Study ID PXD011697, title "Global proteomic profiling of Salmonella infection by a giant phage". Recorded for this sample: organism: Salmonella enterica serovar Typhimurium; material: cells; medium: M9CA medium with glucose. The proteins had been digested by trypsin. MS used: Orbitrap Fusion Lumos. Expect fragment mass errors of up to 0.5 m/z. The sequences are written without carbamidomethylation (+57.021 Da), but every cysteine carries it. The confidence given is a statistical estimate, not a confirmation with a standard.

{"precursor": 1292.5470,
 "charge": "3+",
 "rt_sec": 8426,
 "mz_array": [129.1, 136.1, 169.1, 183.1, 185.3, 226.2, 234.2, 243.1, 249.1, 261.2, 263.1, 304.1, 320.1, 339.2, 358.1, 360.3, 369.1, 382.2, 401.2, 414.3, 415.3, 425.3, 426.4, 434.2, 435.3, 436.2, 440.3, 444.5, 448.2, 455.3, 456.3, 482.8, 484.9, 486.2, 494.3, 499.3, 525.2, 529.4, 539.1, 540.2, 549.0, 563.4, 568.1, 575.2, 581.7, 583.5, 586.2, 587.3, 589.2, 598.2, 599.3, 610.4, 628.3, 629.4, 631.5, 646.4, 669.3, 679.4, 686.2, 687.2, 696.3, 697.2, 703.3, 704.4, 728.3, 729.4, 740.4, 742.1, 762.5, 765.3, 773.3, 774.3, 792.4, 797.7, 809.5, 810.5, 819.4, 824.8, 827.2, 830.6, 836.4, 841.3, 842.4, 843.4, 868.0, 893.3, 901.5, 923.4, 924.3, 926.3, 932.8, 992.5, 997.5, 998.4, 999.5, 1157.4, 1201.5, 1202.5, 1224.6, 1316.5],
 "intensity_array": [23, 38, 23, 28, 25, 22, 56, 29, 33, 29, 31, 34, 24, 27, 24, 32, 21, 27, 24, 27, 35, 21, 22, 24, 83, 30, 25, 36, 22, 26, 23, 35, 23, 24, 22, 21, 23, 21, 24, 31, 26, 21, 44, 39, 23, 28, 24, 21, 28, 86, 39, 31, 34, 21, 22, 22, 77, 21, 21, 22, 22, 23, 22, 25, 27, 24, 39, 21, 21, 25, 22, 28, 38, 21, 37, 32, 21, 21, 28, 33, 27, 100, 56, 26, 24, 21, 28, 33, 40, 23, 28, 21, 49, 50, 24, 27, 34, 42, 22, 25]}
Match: NQDNHSINSQN(+0.98)GDGVGYTM(+15.99)AYEFDGFGVTAAYSNSK (50%); or NQDN(+0.98)HSINSQNGDGVGYTM(+15.99)AYEFDGFGVTAAYSNSK (20%); or NQDNHSIN(+0.98)SQNGDGVGYTM(+15.99)AYEFDGFGVTAAYSNSK (10%)
Same sequence; the site is what is uncertain.
Fragment ions, assuming the first:
234.2	y2 +SK
435.3	y4 +SN
598.2	y5 +Y
669.3	y6 +A
740.4	y7 +A
841.3	y8 +T
997.5	y10 +GV
499.3	y10^2+
1201.5	y12 +GF
1316.5	y13 +D
243.1	b2 +NQ
358.1	b3 +D
696.3	b6 +NHS
809.5	b7 +I
923.4	b8 +N
742.1	b14^2+
901.5	b17^2+ +VGY
129.1	y1-18
455.3	b4-17
992.5	b9-18
136.1	immonium Y
436.2	y4 13C
599.3	y5 13C
842.4	y8 13C